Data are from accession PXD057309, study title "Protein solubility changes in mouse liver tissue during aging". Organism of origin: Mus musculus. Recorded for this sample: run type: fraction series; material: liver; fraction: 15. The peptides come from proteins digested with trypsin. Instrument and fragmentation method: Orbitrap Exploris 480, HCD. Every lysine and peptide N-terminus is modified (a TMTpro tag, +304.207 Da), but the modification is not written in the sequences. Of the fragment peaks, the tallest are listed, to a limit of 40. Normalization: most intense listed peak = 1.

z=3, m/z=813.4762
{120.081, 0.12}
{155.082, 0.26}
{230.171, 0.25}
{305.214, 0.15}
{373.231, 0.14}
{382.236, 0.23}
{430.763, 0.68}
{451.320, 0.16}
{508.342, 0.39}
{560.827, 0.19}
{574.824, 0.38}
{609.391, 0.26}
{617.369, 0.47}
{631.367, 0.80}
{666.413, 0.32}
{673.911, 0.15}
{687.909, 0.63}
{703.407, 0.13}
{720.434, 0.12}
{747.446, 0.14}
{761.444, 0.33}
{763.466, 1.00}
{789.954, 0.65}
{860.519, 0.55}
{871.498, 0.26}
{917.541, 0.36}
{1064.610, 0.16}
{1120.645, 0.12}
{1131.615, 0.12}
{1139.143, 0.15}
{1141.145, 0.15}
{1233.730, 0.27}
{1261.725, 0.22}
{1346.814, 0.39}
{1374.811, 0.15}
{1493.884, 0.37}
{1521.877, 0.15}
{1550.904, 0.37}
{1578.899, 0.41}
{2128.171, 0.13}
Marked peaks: immonium F = 120.08; internal GP = 155.08; tag ion = 305.21; y5-H2O²⁺ = 373.23; y5²⁺ = 382.24; y6²⁺ = 430.76; y1 = 451.32; y2 = 508.34; b8²⁺ = 574.82; y3 = 609.39; b9²⁺ = 631.37; y4 = 666.41; b10²⁺ = 687.91; b4-NH3 = 703.41; b4 = 720.43; b11²⁺ = 761.44; y5 = 763.47; b12²⁺ = 789.95; y6 = 860.52; b6-NH3 = 871.50; y7 = 917.54; y8 = 1064.61; b8-NH3 = 1131.62; a9 = 1233.73; b9 = 1261.73; a10 = 1346.81; b10 = 1374.81; a11 = 1493.88; b11 = 1521.88; y12 = 1550.90; b12 = 1578.90
Proposed sequence: GTTRPAPYIIFGPPGTGK
Conf.: 0.99
Modified residues: only the fixed ones; Theoretical neutral mass: 2437.3979 Da; Precursor mass error: +3.7 ppm; Intensity explained: 86%; Backbone bonds with an ion: 12 of 17; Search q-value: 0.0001; From protein: Putative helicase MOV-10 (Mov10, P23249); Position in protein: 514-531; Order taken from the database: G1-R4, P5-A6, P7-Y8